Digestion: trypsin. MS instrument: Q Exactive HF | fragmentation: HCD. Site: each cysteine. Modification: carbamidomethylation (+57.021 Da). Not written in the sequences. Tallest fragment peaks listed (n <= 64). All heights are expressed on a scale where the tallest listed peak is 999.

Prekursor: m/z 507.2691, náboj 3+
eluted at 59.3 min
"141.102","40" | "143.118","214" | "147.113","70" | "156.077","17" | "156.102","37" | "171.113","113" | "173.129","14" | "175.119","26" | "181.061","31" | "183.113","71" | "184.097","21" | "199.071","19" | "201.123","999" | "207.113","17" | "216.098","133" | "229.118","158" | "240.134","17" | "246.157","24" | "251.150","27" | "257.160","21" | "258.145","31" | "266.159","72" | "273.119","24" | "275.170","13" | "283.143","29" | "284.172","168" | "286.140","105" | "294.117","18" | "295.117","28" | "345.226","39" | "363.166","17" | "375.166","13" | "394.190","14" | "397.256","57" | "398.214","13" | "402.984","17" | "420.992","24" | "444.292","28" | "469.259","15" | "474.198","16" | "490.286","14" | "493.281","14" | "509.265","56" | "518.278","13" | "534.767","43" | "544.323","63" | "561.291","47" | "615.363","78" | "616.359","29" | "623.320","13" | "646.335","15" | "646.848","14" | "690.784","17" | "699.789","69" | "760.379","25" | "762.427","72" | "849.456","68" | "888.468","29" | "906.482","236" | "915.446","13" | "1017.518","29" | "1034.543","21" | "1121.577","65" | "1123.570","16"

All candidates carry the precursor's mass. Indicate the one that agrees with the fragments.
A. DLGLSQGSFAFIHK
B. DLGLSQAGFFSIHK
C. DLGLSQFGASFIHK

Candidate A. Matched b and y fragment ions: 13 for A, 10 for B and 11 for C.

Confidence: 99%
Identified fragments:
y1	147.113
y2	284.172
y3	397.256
y4	544.323
y5	615.363
y6	762.427
y7	849.456
y8	906.482
y9	1034.543
y10	1121.577
y10^2	561.291
b2	229.118
b3	286.140
y2-H2O	266.159
y8-H2O	888.468
y9-NH3	1017.518
y9-NH3^2	509.265
a2	201.123
a3	258.145
int LG-CO	143.118
int LG	171.113
int SQ	216.098
int IH	251.150
int SQG	273.119
int GSFA	363.166
int AFIH	469.259